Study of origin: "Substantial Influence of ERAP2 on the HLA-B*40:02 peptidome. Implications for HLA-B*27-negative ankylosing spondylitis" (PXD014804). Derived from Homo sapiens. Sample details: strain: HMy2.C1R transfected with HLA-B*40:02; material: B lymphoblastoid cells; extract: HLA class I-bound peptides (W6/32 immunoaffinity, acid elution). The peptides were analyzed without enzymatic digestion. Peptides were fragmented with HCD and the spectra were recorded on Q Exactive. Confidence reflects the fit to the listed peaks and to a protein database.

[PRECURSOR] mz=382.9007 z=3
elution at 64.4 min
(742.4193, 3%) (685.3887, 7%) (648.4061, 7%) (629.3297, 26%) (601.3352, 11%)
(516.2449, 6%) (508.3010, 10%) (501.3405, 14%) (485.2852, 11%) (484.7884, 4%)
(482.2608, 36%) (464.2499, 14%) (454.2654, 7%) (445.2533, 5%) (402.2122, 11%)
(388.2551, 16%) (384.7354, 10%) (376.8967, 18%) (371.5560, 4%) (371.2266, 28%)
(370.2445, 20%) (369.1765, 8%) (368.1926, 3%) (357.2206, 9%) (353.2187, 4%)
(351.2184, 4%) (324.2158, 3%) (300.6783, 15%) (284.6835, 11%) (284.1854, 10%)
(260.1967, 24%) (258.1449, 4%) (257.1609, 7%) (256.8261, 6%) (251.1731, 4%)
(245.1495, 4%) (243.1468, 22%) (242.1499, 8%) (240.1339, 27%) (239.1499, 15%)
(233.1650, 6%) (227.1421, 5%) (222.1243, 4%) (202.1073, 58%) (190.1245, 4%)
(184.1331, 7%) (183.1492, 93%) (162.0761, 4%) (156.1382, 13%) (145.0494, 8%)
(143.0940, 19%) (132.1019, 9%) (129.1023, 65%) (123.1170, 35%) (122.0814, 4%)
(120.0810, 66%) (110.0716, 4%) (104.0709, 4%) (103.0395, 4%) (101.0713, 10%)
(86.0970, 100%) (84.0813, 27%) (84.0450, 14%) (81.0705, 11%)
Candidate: QEKLFIQKL (medium) / QKELFIQKL (very low)
Observed mass: 1145.680 Da
Fragment annotation (top candidate):
- 132.1019: y1
- 260.1967: y2
- 388.2551: y3
- 501.3405: y4
- 251.1731: y4++
- 648.4061: y5
- 508.3010: b8++
- 370.2445: y3-H2O
- 371.2266: y3-NH3
- 368.1926: b3-H2O
- 369.1765: b3-NH3
- 482.2608: b4-NH3
- 629.3297: b5-NH3
- 742.4193: b6-NH3
- 101.0713: a1
- 376.8967: prec-H2O+++
- 84.0450: imm(E-H2O)
- 84.0813: imm(K-NH3)
- 86.0970: imm(L/I)
- 120.0810: imm(F)